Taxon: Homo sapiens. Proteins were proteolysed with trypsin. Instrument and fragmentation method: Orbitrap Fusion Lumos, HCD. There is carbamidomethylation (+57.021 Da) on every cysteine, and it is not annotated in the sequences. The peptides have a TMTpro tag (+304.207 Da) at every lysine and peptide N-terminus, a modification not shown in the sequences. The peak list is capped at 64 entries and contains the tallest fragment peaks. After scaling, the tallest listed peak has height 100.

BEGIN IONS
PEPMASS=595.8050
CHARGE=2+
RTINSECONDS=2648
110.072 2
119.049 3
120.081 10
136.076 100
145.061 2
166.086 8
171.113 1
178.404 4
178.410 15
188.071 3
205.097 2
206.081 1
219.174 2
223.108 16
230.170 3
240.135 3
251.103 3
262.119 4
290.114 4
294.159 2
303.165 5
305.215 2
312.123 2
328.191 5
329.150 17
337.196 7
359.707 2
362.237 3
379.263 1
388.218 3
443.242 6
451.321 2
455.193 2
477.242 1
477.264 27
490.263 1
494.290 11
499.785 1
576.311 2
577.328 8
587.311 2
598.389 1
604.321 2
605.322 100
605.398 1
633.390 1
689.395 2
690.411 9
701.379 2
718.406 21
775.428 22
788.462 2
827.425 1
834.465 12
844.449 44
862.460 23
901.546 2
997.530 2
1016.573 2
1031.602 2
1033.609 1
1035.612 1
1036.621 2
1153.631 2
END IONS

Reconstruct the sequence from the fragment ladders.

The precursor's neutral mass is 1189.595 Da, given m/z 595.8050 and charge 2+.

For the b series, read from the N-terminus and start from a proton (1.007):
b1 362.237: +361.230 = G with the terminal +304.21
b2 477.264: +115.027 = D
b3 605.322: +128.058 = Q
b4 718.406: +113.084 = L/I
b5 775.428: +57.022 = G
b6 862.460: +87.032 = S
Delta mass, final b ion to full peptide (MH+ minus water): 310.13 = possibly F + Y (order not shown)

Result: GDQLGS[gap 310.13], incomplete where a mass is shown. L is written for L/I.

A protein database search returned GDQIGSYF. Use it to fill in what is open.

Gap 310.13 -> YF (310.132)
Calculated mass 1189.594 Da; observed 1189.595 Da.

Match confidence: 99%
Peak assignments: {"imm. F": 120.081, "imm. Y": 136.076, "int(GS)": 145.061, "y1": 166.086, "int(IG)": 171.113, "int(SY-CO)": 223.108, "int(SY)": 251.103, "cleaved tag": 305.215, "y2": 329.150, "b1": 362.237, "y4-H2O": 455.193, "b2": 477.264, "a3": 577.328, "b3-H2O": 587.311, "b3": 605.322, "a4": 690.411, "b4-NH3": 701.379, "b4": 718.406, "b5": 775.428, "a6": 834.465, "b6-H2O": 844.449, "b6": 862.460}